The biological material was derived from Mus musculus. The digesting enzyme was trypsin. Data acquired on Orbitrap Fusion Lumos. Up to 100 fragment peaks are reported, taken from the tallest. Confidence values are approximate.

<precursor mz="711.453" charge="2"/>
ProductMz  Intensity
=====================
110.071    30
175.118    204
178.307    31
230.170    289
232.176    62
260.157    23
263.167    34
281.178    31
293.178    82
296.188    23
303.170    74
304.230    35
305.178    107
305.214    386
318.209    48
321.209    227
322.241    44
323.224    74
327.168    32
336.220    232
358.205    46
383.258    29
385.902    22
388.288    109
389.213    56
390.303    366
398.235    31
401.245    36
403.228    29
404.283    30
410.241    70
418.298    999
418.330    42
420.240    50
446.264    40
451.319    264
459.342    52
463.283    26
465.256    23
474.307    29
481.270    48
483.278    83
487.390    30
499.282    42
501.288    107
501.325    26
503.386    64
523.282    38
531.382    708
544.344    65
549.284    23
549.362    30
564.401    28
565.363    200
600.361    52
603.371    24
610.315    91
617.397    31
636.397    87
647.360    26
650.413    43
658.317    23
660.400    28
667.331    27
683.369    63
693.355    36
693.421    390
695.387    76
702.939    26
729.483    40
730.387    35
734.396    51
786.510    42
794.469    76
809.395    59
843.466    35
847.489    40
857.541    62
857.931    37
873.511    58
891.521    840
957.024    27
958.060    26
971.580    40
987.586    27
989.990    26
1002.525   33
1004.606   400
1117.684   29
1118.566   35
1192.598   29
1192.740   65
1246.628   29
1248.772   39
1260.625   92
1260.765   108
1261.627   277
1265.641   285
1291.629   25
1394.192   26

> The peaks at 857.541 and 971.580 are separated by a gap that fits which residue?
The interval measures 114.039 and matches asparagine (N), residue mass 114.043.

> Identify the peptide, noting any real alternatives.
(tmtpro)-ILPTGANK(tmtpro), 99%

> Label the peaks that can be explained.
whole tag = 305.214, int. PTGA = 327.168, a1 = 390.303, b1 = 418.298, y6++ = 446.264, y1 = 451.319, a2 = 503.386, b2 = 531.382, y2 = 565.363, y3 = 636.397, y4 = 693.421, precursor-NH3++ = 702.939, b4 = 729.483, b5 = 786.510, y5 = 794.469, b6 = 857.541, y6-H2O = 873.511, y6 = 891.521, b7 = 971.580, y7-NH3 = 987.586, y7 = 1004.606

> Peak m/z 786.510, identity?
The ion b5 gives the peak at m/z 786.510; it corresponds to the first 5 residues (ILPTG), charge 1+.